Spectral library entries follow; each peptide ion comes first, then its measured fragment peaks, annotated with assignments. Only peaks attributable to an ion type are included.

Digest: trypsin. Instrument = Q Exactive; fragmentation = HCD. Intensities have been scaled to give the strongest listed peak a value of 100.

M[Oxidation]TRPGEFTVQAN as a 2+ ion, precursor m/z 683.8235
1) 120.08	14 immonium F
2) 133.06	100 y1
3) 187.07	39 y2-NH3
4) 204.10	46 y2
5) 314.14	33 y3-H2O
6) 315.13	13 y3-NH3
7) 332.16	15 y3
8) 405.19	19 b3
9) 418.19	8 b7^2+
10) 459.71	45 b8-H2O^2+
11) 468.72	29 b8^2+
12) 509.24	15 b9-H2O^2+
13) 688.31	26 b6
14) 771.37	11 b7-CH4SO
15) 835.38	27 b7
16) 872.42	9 b8-CH4SO
17) 908.43	8 a8
18) 918.41	34 b8-H2O
19) 936.42	59 b8
20) 971.49	20 b9-CH4SO
21) 1007.49	36 a9
22) 1035.49	50 b9
23) 1099.55	24 b10-CH4SO
24) 1163.55	27 b10
Reliability: probable

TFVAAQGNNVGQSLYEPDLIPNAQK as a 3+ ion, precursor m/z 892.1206
1) 120.08	4 immonium F
2) 129.10	3 y1-H2O
3) 130.09	2 y1-NH3
4) 136.08	21 immonium Y
5) 147.11	4 y1
6) 186.09	4 int. QG
7) 201.12	3 int. SL
8) 212.10	5 int. PN
9) 213.09	12 int. PD
10) 221.13	15 a2
11) 249.12	25 b2
12) 255.11	7 int. GQS-H2O
13) 258.14	3 y2-NH3
14) 265.12	3 int. YE-CO
15) 273.12	3 int. GQS
16) 275.17	4 y2
17) 283.14	6 int. PNA
18) 293.11	9 int. YE
19) 326.17	17 int. PDL
20) 346.21	5 y3
21) 348.19	12 b3
22) 385.18	3 int. GNNV
23) 411.20	10 int. PNAQ
24) 419.23	6 b4
25) 439.25	5 int. PDLI
26) 460.25	3 y4
27) 472.25	3 b5-H2O
28) 490.26	5 b5
29) 498.28	13 y9^2+
30) 540.28	8 y5-NH3
31) 557.30	100 y5
32) 618.32	4 b6
33) 670.39	10 y6
34) 783.48	6 y7
35) 886.40	4 b9-NH3
36) 898.49	4 y8
37) 903.43	4 b9
38) 985.47	3 b10-NH3
39) 995.55	40 y9
40) 1002.50	10 b10
41) 1106.57	3 y10-H2O
42) 1124.59	6 y10
43) 1256.59	5 b13-H2O
44) 1287.66	9 y11
Reliability: secure

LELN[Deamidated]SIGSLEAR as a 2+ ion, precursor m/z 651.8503
1) 173.13	4 int. SI-CO
2) 175.12	22 y1
3) 183.11	5 int. SI-H2O
4) 201.12	7 int. SI
5) 215.14	91 a2
6) 225.12	6 b2-H2O
7) 229.12	7 int. LN[Deamidated]
8) 243.13	100 b2
9) 246.16	26 y2
10) 298.14	15 int. LN[Deamidated]S-H2O
11) 316.15	11 int. LN[Deamidated]S
12) 488.28	4 y4
13) 575.31	13 y5
14) 632.33	70 y6
15) 745.42	34 y7
16) 832.45	47 y8
17) 929.47	6 y9-H2O
18) 930.45	5 y9-NH3
19) 947.48	85 y9
20) 1042.54	6 y10-H2O
21) 1060.56	42 y10
22) 1189.59	5 y11
Reliability: secure

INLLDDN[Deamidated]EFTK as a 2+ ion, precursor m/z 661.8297
1) 120.08	28 immonium F
2) 129.10	39 y1-H2O
3) 130.09	7 y1-NH3
4) 147.11	16 y1
5) 199.18	10 int. LL-CO
6) 200.14	30 a2
7) 211.11	11 b2-NH3
8) 227.17	7 int. LL
9) 228.13	100 b2
10) 230.15	5 y2-H2O
11) 248.16	14 y2
12) 341.22	23 b3
13) 377.22	4 y3-H2O
14) 395.23	22 y3
15) 506.26	7 y4-H2O
16) 524.27	26 y4
17) 639.30	27 y5
18) 754.32	18 y6
19) 869.35	30 y7
20) 982.43	24 y8
21) 1095.52	13 y9
22) 1209.57	4 y10
Reliability: secure